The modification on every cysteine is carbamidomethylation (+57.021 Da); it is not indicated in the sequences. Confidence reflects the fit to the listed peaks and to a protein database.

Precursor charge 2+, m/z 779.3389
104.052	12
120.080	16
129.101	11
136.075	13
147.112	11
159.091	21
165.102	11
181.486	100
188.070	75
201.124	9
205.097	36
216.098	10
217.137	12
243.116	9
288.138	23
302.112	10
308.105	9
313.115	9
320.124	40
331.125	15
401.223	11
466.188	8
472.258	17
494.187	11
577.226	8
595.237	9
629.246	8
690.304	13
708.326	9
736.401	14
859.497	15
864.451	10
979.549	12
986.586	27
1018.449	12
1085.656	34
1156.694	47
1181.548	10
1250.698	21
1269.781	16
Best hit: DTNYTLNTDSLDW
Reliability: 99%
Modifications: none
Formula: C67H96N16O27
Calculated monoisotopic mass: 1556.6631 Da
Protein: Complement component 1 Q subcomponent-binding protein, mitochondrial (C1QBP, Q07021)
Protein's organism: Homo sapiens
Marked peaks:
| m/z | ion |
|---|---|
| 205.097 | y1+ |
| 320.124 | y2+ |
| 331.125 | b3+ |
| 494.187 | b4+ |
| 595.237 | b5+ |
| 708.326 | b6+ |
| 302.112 | y2-H2O+ |
| 313.115 | b3-H2O+ |
| 577.226 | b5-H2O+ |
| 690.304 | b6-H2O+ |
| 136.075 | immonium Y |
| 159.091 | immonium W |

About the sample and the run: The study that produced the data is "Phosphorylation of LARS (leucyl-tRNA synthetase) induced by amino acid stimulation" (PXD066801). The sample derives from Homo sapiens. The sample: strain: HEK293T; material: cells; genotype: overexpression of FLAG-tagged LARS; extract: anti-FLAG affinity purification, in-gel digest of LARS band. Protease for the digest: trypsin. The instrument used was Orbitrap Eclipse.